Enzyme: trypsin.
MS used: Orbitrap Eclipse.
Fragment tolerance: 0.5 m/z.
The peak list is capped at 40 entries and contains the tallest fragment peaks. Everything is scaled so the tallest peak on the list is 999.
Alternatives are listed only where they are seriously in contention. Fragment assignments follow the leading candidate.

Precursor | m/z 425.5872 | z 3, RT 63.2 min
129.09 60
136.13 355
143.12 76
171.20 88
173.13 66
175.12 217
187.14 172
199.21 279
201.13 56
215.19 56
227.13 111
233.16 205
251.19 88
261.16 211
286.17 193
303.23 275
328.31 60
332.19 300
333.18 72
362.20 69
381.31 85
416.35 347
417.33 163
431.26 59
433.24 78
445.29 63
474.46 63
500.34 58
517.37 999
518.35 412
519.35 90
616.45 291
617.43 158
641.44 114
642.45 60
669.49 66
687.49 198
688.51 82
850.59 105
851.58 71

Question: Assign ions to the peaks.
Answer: 136.13: Y immonium, 175.12: y1, 199.21: a2, 227.13: b2, 286.17: y2-17, 303.23: y2, 328.31: b3, 416.35: y3, 474.46: y8^2, 500.34: y4-17, 517.37: y4, 518.35: y4+i, 616.45: y5, 641.44: b6-18, 642.45: b6-18+i, 669.49: y6-18, 687.49: y6, 688.51: y6+i, 850.59: y7, 851.58: y7+i

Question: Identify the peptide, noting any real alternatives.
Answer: LLTPYAVTIQR
ID confidence: 99%

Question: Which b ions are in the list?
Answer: b2 and b3.

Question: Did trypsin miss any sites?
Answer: No missed cleavages.

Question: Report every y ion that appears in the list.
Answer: y1, y2, y3, y4, y5, y6, y7 and y8.

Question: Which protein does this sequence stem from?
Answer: Myosin H (TGME49_243250, A0A125YQD4), residues 947 to 957.